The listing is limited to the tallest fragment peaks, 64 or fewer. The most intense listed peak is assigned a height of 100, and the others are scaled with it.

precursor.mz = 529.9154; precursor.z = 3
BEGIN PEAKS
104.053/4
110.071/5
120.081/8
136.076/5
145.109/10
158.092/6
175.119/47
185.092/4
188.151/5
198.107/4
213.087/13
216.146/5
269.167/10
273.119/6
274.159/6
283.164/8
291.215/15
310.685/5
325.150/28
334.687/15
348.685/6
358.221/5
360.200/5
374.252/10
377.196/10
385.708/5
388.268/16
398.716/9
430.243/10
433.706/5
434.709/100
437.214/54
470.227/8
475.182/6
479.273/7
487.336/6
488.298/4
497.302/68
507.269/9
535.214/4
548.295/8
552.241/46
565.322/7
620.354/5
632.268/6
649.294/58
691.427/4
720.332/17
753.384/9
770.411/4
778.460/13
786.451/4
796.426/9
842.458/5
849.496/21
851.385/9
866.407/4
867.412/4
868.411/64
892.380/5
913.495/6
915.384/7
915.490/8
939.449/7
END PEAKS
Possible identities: {"(itraq4)-RYTMGDAPDFDR": "99%"}
Molecular formula: C65[13C]3H102N19[15N]O22S
Monoisotopic mass: 1586.7269 Da
Backbone bonds with an ion: 8 of 11
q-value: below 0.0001
Annotation: 104.053 Imm-M, 120.081 Imm-F, 136.076 Imm-Y, 145.109 whole tag, 158.092 y(1)-17, 175.119 y(1), 185.092 internal PD-28, 213.087 internal PD, 273.119 y(2)-17, 274.159 b(3)-18^2, 283.164 b(3)^2, 325.150 y(5)^2, 348.685 b(4)^2, 377.196 b(5)^2, 434.709 b(6)^2, 437.214 y(3), 470.227 b(7)^2, 475.182 internal PDFD, 535.214 y(4)-17, 548.295 b(3)-17, 552.241 y(4), 565.322 b(3), 632.268 y(5)-17, 649.294 y(5), 720.332 y(6), 753.384 b(5), 851.385 b(6)-17, 868.411 b(6), 892.380 y(8), 939.449 b(7)

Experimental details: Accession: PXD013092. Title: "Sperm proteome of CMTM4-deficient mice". The sample was sourced from Mus musculus. Sample details: material: sperm; itraq mix: Cmtm4 knockout and wild type. Proteolysis: trypsin. Instrument of acquisition: Q Exactive.